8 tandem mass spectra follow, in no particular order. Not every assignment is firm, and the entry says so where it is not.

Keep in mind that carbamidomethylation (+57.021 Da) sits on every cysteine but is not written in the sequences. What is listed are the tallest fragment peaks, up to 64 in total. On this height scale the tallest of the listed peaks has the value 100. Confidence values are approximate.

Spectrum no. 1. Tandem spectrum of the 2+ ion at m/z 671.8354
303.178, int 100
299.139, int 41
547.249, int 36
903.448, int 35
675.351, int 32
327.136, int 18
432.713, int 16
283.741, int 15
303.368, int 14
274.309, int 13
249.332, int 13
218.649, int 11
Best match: YYLDLKEN[Deamidated]QR [probable]
Chemical formula: C60H91N15O20
Calculated monoisotopic mass: 1341.6565 Da
Precursor error: -0.2 ppm
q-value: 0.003
Ions assigned: {"303.178": "y2", "299.139": "a2", "547.249": "y4", "903.448": "y7", "675.351": "y5", "327.136": "b2"}

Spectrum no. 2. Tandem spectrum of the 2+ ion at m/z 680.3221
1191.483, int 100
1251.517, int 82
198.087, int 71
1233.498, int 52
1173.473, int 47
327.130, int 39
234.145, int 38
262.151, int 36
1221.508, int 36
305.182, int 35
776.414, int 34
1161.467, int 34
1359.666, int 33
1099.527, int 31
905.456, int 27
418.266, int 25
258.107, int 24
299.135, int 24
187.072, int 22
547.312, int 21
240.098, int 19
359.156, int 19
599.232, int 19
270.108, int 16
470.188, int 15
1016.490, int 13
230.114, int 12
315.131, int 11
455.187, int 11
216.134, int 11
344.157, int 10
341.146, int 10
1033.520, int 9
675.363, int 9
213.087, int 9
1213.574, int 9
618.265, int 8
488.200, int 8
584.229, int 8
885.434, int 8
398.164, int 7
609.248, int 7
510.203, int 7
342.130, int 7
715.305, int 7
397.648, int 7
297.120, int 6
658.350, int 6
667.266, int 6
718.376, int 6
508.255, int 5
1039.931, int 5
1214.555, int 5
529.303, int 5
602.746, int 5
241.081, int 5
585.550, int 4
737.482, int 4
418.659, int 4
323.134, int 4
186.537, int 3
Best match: [Delta:H(2)C(2)]-GGGEQETQELASK [probable]
Calculated monoisotopic mass: 1358.6314 Da
Precursor error: -1.3 ppm
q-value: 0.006
Source protein: Transcriptional regulator protein Pur-beta (PURB, Q96QR8)
Protein's organism: Homo sapiens
Ions assigned: {"198.087": "b3", "327.130": "b4", "234.145": "y2", "305.182": "y3", "776.414": "y7", "905.456": "y8", "418.266": "y4", "299.135": "a4", "547.312": "y5", "359.156": "QET internal", "1016.490": "y9-NH3", "315.131": "GEQ internal", "455.187": "b5", "216.134": "y2-H2O", "341.146": "QET-H2O internal", "1033.520": "y9", "675.363": "y6", "488.200": "EQET internal", "584.229": "b6", "297.120": "GEQ-H2O internal", "667.266": "b7-H2O", "508.255": "y9-H2O^2", "529.303": "y5-H2O"}

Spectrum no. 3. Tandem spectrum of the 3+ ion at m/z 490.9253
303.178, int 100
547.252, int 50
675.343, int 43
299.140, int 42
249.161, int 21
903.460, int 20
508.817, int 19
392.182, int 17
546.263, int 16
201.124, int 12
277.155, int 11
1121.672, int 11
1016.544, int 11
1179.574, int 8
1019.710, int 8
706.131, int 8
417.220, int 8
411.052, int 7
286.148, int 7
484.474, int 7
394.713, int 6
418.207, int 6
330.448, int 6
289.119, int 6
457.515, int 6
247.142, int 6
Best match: KYYLDLKEN[Deamidated]QR [secure]
Chemical formula: C66H103N17O21
Calculated monoisotopic mass: 1469.7514 Da
Precursor error: +1.8 ppm
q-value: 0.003
Ions assigned: {"303.178": "y2", "547.252": "y4", "675.343": "y5", "249.161": "YL-CO internal", "903.460": "y7", "392.182": "YLD internal", "277.155": "YL internal", "1016.544": "y8", "286.148": "y2-NH3", "394.713": "y6^2", "418.207": "y3"}

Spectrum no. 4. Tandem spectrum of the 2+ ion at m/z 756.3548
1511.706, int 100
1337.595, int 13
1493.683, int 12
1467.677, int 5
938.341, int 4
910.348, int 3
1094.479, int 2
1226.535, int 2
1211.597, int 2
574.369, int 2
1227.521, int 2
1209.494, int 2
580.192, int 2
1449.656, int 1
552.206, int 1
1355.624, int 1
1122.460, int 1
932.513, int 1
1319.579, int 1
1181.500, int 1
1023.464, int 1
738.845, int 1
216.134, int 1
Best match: GGGEQETQELASKR plus a sodium ion in place of a proton (+21.982 Da), site not determined [uncertain]
Ions assigned: {"1511.706": "p", "1337.595": "b13", "938.341": "b9", "910.348": "a9", "1211.597": "y10", "574.369": "y5", "1209.494": "b12", "580.192": "b6", "1122.460": "b11", "932.513": "y8", "1319.579": "b13-H2O", "1181.500": "a12"}

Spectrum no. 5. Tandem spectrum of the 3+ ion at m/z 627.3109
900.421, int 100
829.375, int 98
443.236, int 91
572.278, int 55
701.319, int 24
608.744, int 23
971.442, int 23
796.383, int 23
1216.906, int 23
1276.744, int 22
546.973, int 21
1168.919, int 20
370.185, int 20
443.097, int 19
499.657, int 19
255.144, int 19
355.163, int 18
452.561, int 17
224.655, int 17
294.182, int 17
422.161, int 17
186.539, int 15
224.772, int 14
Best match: LGPSSPEQLAAGAEEGGGPR [probable]
Chemical formula: C78H126N24O30
Calculated monoisotopic mass: 1878.9072 Da
Precursor error: +2.0 ppm
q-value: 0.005
Source protein: Transcriptional regulator protein Pur-beta (PURB, Q96QR8)
Protein's organism: Homo sapiens
Cleavage: one end was not made by the enzyme
Ions assigned: {"900.421": "y10", "829.375": "y9", "443.236": "y5", "572.278": "y6", "701.319": "y7", "971.442": "y11", "796.383": "b8", "255.144": "y2-NH3", "355.163": "PEQ internal"}

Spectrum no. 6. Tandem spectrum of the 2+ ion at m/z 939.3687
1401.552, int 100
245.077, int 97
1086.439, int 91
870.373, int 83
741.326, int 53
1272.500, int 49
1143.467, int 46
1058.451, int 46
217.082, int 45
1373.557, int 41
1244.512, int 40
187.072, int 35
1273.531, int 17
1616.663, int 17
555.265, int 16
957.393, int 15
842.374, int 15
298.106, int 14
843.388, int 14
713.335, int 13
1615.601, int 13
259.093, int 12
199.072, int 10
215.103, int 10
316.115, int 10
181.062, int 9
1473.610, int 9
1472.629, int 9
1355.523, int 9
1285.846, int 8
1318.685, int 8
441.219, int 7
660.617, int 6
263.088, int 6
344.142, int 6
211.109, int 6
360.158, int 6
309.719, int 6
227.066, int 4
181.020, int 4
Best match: [Delta:H(2)C(2)]-RGGGSGGGEESEGEEVDED [probable]
Calculated monoisotopic mass: 1876.7195 Da
Precursor error: +1.8 ppm
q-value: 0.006
Source protein: Transcriptional regulator protein Pur-beta (PURB, Q96QR8)
Protein's organism: Homo sapiens
Ions assigned: {"1401.552": "b15", "245.077": "y2-H2O", "1086.439": "b12", "870.373": "b10", "741.326": "b9", "1272.500": "b14", "1143.467": "b13", "1058.451": "a12", "217.082": "ES internal", "1373.557": "a15", "1244.512": "a14", "187.072": "GE internal", "555.265": "b7", "957.393": "b11", "842.374": "a10", "713.335": "a9", "259.093": "EE internal", "199.072": "ES-H2O internal", "215.103": "VD internal", "316.115": "GEE internal", "441.219": "b5", "263.088": "y2", "344.142": "EVD internal"}

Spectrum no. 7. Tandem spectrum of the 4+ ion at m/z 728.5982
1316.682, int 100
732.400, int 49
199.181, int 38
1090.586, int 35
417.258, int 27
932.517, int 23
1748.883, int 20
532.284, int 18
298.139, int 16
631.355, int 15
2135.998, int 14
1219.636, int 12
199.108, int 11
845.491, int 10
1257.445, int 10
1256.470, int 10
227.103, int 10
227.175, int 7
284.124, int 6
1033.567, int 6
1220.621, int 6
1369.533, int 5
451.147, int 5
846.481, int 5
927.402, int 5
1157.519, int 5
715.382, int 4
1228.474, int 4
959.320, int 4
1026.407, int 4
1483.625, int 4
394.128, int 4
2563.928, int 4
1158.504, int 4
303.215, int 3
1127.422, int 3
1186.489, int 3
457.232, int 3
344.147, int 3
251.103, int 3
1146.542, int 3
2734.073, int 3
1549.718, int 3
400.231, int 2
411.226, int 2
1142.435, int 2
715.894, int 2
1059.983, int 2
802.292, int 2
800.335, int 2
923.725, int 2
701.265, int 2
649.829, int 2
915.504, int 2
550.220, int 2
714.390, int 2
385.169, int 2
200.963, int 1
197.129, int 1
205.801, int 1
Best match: LIDDYGVEEEPAELPEGTSLTVDNKR with a sodium ion in place of a proton (+21.982 Da); the site is not settled [probable]
Source protein: Transcriptional activator protein Pur-alpha (PURA, Q00577)
Protein's organism: Homo sapiens
Ions assigned: {"1316.682": "y12", "732.400": "y6", "199.181": "a2", "1090.586": "y10", "417.258": "y3", "932.517": "y8", "1748.883": "y16", "532.284": "y4", "298.139": "EPA internal", "631.355": "y5", "2135.998": "y19", "1219.636": "y11", "199.108": "EP-CO internal", "845.491": "y7", "227.103": "EP internal", "227.175": "b2", "284.124": "PEG internal", "1033.567": "y9", "451.147": "DDYG internal", "715.382": "y13^2", "394.128": "DDY internal", "303.215": "y2", "457.232": "b4", "344.147": "IDD internal", "1146.542": "y21^2", "400.231": "y3-NH3", "1059.983": "y19-NH3^2", "714.390": "y6-H2O", "385.169": "PEGT internal"}

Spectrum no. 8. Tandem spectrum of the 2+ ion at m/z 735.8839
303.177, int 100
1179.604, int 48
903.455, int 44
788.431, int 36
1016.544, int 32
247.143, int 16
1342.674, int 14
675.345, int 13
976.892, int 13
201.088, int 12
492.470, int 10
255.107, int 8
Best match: KYYLDLKEN[Deamidated]QR [probable]
Chemical formula: C66H103N17O21
Calculated monoisotopic mass: 1469.7514 Da
Precursor error: +1.2 ppm
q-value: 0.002
Ions assigned: {"303.177": "y2", "1179.604": "y9", "903.455": "y7", "788.431": "y6", "1016.544": "y8", "1342.674": "y10", "675.345": "y5"}

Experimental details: The sample under study is from Homo sapiens. Digestion was done with trypsin. Data acquired on Q Exactive. Fragment peaks have been charge-reduced to 1+ wherever their charge could be determined.